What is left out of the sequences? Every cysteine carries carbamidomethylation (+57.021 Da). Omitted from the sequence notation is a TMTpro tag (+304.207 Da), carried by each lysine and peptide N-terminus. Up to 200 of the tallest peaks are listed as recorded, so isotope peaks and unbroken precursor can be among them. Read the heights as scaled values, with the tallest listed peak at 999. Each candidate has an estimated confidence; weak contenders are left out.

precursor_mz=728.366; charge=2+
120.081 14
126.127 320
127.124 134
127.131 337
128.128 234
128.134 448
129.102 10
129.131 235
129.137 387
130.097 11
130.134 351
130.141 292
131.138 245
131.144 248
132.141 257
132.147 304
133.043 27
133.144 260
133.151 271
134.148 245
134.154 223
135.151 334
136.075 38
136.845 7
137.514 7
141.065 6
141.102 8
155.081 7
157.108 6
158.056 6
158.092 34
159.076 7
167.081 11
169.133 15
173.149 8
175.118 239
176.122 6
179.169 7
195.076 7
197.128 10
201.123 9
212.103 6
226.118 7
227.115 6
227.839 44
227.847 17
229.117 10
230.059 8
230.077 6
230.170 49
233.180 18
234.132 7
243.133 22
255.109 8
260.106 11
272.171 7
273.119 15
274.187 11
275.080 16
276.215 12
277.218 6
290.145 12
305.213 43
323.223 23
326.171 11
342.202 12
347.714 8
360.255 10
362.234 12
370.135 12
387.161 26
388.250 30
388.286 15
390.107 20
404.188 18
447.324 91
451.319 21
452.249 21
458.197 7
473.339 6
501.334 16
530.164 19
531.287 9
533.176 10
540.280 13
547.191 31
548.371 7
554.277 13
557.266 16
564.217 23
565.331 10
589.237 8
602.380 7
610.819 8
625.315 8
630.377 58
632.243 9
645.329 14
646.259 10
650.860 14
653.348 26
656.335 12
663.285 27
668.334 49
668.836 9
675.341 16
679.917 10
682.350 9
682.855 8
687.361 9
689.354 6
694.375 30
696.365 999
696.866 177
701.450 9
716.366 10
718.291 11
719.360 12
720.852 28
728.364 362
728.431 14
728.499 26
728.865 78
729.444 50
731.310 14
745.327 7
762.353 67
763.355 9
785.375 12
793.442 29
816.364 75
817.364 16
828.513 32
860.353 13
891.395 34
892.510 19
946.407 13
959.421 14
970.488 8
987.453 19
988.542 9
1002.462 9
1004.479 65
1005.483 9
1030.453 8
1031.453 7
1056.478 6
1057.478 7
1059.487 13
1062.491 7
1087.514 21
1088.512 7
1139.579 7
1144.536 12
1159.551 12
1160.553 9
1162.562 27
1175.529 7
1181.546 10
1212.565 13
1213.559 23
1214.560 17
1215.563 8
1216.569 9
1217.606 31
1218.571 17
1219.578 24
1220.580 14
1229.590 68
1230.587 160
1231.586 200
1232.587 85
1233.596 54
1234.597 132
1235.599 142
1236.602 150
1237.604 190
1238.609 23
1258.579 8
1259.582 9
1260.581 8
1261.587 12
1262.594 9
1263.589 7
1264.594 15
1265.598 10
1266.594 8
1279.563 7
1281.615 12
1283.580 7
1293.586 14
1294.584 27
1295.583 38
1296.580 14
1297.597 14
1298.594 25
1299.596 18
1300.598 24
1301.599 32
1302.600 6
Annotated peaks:
175.118  y1
290.145  y2
404.188  y3
564.217  y4
663.285  y5
762.353  y6
891.395  y7
1004.479  y8
452.249  b1
565.331  b2
694.375  b3
793.442  b4
892.510  b5
1281.615  b8
157.108  y1-H2O
158.092  y1-NH3
273.119  y2-NH3
387.161  y3-NH3
547.191  y4-NH3
646.259  y5-NH3
745.327  y6-NH3
987.453  y8-NH3
501.334  b2-CH4SO
630.377  b3-CH4SO
729.444  b4-CH4SO
828.513  b5-CH4SO
988.542  b6-CH4SO
1217.606  b8-CH4SO
1264.594  b8-NH3
696.365  precursor-CH4SO^2
719.360  precursor-H2O^2
728.364  precursor^2
133.043  imm. C(cam)
305.213  intact tag
126.127  reporter
127.124  reporter
127.131  reporter
128.128  reporter
128.134  reporter
129.131  reporter
129.137  reporter
130.134  reporter
130.141  reporter
131.138  reporter
131.144  reporter
132.141  reporter
132.147  reporter
133.144  reporter
133.151  reporter
134.148  reporter
134.154  reporter
135.151  reporter
176.122  y1 isotope
696.866  precursor-CH4SO^2 isotope
728.865  precursor^2 isotope
763.355  y6 isotope
1005.483  y8 isotope
1265.598  b8-NH3 isotope
1266.594  b8-NH3 2nd isotope
Top candidate: M(+15.99)IEVVCNDR
ID confidence: 99%
Monoisotopic mass: 1454.7182 Da
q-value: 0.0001
Measured neutral mass: 1454.717 Da
Stretches of unproven order: none

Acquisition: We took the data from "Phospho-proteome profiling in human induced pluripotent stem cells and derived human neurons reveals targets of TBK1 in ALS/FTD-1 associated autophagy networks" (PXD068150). The sample comes from Homo sapiens. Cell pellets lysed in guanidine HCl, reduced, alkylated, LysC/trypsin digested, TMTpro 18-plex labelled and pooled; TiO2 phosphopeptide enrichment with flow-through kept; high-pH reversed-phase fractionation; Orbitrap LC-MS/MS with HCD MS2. The sample: method: TMTpro 18-plex, Orbitrap HCD MS2. Peptides were generated by digestion with trypsin. Peptide fragmentation: HCD.